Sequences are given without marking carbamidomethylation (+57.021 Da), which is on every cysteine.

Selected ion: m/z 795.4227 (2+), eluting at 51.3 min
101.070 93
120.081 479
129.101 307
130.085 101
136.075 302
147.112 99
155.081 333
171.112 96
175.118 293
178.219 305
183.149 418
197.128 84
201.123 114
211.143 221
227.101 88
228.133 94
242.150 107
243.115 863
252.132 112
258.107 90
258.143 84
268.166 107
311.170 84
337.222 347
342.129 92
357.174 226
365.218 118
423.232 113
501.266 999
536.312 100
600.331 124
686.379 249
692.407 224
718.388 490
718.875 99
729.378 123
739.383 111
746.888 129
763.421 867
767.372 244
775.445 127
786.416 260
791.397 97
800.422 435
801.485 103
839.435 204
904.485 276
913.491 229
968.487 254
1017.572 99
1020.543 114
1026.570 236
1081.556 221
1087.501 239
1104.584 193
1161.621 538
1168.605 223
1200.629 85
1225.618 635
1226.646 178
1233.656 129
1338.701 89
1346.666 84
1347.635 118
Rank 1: PGPLGSLEM[Oxidation]GVLTFR
Confidence: high, 99%
PTMs: oxidation on M9
Matched intensity: 49%
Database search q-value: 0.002
Neutral mass: 1588.831 Da
Order taken from the database: G10-V11, T13-F14
Matched peaks: F immonium at 120.081, b2 at 155.081, y1 at 175.118, b3 at 252.132, int. LGS at 258.143, int. GPL at 268.166, a4 at 337.222, b4 at 365.218, y3 at 423.232, y4 at 536.312, y13-CH4SO 2+ at 686.379, y6 at 692.407, y13 2+ at 718.388, y14 2+ at 746.888, precursor-CH4SO 2+ at 763.421, y7-CH4SO at 775.445, precursor-H2O 2+ at 786.416, y7 at 839.435, y8-CH4SO at 904.485, y8 at 968.487, y9-CH4SO at 1017.572, y9 at 1081.556, y10-CH4SO at 1104.584, y11-CH4SO at 1161.621, y10 at 1168.605, y11 at 1225.618, y12 at 1338.701

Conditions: Sample conditions: run type: standard; material: synthetic tryptic peptide pool. MS2 spectra: HCD, acquired on Orbitrap Fusion ETD. These are synthetic peptides, not a digest.